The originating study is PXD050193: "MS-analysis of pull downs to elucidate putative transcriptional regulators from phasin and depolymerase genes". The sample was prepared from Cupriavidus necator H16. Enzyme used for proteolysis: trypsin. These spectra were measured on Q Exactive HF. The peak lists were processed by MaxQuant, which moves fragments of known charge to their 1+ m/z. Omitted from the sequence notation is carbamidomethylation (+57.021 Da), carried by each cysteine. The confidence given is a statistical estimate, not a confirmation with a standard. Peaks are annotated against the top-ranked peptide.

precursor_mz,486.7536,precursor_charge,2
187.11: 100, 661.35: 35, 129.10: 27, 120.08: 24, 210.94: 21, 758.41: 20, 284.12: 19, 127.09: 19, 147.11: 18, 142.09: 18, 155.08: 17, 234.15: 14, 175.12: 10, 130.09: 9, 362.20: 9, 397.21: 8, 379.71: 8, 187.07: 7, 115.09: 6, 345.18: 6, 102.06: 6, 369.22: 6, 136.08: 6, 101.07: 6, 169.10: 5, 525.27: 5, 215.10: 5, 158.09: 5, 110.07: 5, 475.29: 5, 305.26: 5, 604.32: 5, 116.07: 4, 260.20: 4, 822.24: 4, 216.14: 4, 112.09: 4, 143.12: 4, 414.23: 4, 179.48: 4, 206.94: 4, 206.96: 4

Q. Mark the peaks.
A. y1 +K = 147.11, y2 +S = 234.15, y3 +Q = 362.20, y4 +I = 475.29, y6 +GE = 661.35, y7 +P = 758.41, y7++ = 379.71, b2 +DV = 215.10, y1-H2O = 129.10, y1-NH3 = 130.09, y2-H2O = 216.14, y3-NH3 = 345.18, a2 = 187.11, int(PG-CO) = 127.09, int(PG) = 155.08, int(GE) = 187.07, int(PGE) = 284.12, int(PGEI) = 397.21, int(PGEIQ) = 525.27, Imm-Q = 101.07, Imm-E = 102.06

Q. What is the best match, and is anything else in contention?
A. DVPGEIQSK
Conf.: very high

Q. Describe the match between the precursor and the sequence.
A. m/z calculated: 486.7535. Resulting error: +0.3 ppm.

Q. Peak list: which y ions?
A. y1, y2, y3, y4, y6 and y7.

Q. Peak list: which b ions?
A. b2.